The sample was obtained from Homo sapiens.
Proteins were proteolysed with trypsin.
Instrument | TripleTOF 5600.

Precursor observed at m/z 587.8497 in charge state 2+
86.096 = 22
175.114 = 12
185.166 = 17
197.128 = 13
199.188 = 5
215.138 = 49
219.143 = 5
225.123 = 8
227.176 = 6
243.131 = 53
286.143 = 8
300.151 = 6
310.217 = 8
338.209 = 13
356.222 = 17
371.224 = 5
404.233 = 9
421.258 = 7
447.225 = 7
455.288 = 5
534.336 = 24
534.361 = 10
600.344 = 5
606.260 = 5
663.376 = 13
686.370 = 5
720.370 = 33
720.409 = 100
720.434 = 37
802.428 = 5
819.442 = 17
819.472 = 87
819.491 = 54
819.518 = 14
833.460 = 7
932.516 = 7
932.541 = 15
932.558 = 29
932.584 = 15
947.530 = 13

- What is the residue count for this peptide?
  Length: 10 residues.

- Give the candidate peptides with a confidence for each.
  ELIVGEIFVR (confidence 99%)

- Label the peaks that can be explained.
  {"y6": 720.409, "y7": 819.472, "b2": 243.131, "a2": 215.138, "y8": 932.558, "y4": 534.336, "L/I immonium": 86.096, "b3": 356.222, "b3-18": 338.209, "y5": 663.376, "y3-17": 404.233, "b2-18": 225.123, "internal GEIF": 447.225, "y3": 421.258, "internal LI": 227.176, "b4": 455.288}

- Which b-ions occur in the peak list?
  b2, b3 and b4.

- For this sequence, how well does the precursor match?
  The m/z should be 587.8452 in theory, so the error is +7.7 ppm.